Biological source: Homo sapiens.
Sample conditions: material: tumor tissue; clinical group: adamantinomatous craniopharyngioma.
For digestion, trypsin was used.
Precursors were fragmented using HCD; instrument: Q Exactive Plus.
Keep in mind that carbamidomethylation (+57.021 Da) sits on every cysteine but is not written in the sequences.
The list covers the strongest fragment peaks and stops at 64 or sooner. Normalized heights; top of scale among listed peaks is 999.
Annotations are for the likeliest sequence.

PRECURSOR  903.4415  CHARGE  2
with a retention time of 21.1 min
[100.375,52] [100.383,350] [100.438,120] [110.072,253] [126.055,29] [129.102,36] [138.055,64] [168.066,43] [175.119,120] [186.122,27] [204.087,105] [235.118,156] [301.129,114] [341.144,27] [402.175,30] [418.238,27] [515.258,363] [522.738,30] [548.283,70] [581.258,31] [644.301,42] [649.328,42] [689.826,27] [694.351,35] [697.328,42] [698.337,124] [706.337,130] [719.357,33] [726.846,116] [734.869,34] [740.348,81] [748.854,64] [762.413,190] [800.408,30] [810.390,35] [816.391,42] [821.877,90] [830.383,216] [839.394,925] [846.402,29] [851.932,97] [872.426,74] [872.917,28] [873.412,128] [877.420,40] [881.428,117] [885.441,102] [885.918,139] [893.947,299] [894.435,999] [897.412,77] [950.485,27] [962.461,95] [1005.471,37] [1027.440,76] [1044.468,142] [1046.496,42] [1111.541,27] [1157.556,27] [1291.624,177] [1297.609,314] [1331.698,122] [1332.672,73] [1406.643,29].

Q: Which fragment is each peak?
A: 548.283 [y4]; 649.328 [y5]; 762.413 [y6]; 1291.624 [y10]; 1406.643 [y11]; 810.390 [y13++]; 515.258 [b5]; 644.301 [b6]; 800.408 [b7]; 1044.468 [b9]; 522.738 [b9++]; 1157.556 [b10]; 698.337 [b12++]; 748.854 [b13++]; 830.383 [b14++]; 129.102 [y1-H2O]; 1027.440 [b9-NH3]; 689.826 [b12-NH3++]; 740.348 [b13-NH3++]; 821.877 [b14-NH3++]; 894.435 [precursor-H2O++]; 402.175 [int(HTY)]; 110.072 [Imm-H]

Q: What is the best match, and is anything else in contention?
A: SVGRDEREDITHTYK (very strong, 99%)

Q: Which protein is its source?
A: Protein-glutamine gamma-glutamyltransferase 2 (TGM2, P21980), residues 430 to 444.

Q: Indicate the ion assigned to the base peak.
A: At m/z 894.435 the ion is precursor-H2O++, which denotes the whole peptide after loss of water.